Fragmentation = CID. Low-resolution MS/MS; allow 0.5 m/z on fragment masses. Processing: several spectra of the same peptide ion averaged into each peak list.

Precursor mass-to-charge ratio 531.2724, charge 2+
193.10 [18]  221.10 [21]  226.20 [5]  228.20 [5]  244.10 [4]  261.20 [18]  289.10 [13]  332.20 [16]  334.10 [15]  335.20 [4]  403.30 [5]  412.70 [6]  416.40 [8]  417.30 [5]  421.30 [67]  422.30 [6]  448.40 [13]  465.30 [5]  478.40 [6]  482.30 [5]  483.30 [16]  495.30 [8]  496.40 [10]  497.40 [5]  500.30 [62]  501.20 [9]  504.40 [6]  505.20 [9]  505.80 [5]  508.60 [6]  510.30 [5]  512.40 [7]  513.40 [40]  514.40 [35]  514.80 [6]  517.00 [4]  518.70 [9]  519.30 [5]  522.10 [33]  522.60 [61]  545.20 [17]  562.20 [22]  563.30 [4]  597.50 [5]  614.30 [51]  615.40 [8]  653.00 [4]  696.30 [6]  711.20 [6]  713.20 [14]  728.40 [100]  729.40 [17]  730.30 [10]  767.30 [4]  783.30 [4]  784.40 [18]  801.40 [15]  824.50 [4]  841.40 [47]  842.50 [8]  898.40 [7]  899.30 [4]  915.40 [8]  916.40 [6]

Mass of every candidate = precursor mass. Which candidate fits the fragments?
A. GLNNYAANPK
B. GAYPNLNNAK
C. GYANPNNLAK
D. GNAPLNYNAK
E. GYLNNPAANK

E. A count of matched b and y ions gives 5 for A, 3 for B, 4 for C, 4 for D and 15 for E.

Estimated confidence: very high
Marked peaks: 728.40: y7; 421.30: y8++; 500.30: y5; 522.60: parent-H2O++; 614.30: y6; 841.40: y8; 562.20: b5; 221.10: b2; 193.10: a2; 784.40: b8-NH3; 261.20: y2; 729.40: y7 13C; 545.20: b5-NH3; 332.20: y3; 483.30: y5-NH3; 334.10: b3; 801.40: b8; 448.40: b4; 501.20: y5 13C; 842.50: y8 13C; 915.40: b9; 615.40: y6 13C; 898.40: b9-NH3; 482.30: y5-H2O; 403.30: y4; 563.30: b5 13C; 783.30: b8-H2O; 899.30: b9-NH3 13C; 824.50: y8-NH3; 244.10: y2-NH3